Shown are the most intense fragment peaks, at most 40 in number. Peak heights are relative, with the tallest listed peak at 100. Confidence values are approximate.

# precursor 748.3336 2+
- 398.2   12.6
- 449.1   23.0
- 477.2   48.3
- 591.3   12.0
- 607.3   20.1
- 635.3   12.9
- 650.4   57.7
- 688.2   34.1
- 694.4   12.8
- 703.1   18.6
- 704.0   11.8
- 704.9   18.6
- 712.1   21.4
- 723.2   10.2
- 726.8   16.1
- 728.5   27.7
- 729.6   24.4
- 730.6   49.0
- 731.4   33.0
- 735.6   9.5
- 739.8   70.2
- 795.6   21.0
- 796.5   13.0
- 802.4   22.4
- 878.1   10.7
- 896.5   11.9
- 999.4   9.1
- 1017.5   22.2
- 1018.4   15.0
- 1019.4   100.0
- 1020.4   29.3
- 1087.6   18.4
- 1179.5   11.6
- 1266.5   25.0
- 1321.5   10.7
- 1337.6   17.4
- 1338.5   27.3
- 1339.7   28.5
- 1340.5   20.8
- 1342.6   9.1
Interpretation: (tmt)-SC(cam)PNNSQSC(cam)GR [99%]
PTMs: a TMT 6/10/11-plex tag on the N-terminus, carbamidomethylation on C2 and carbamidomethylation on C9 | Molecular formula: C53[13C]4H95N20[15N]O22S2 | Calculated mass: 1494.6507 Da | Precursor error: +1.3 ppm | Intensity explained: 44% | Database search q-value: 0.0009 | Species: Homo sapiens
Ion assignments: 1019.4 y(9)+; 739.8 p-H2O++; 477.2 b(2)+; 688.2 b(4)+; 1020.4 y(9)+ 13C; 449.1 a(2)+; 802.4 b(5)+; 1017.5 b(7)+; 607.3 y(5)+; 1018.4 b(7)+ 13C; 694.4 y(6)+; 1179.5 y(10)+; 1321.5 b(10)+; 999.4 b(7)-H2O+

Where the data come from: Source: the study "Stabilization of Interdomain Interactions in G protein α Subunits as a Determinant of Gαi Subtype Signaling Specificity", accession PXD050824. Organism: Homo sapiens. Digestion: trypsin. Peptides were fragmented with CID and the spectra were recorded on Orbitrap Fusion. Fragment m/z values are accurate only to about 0.5.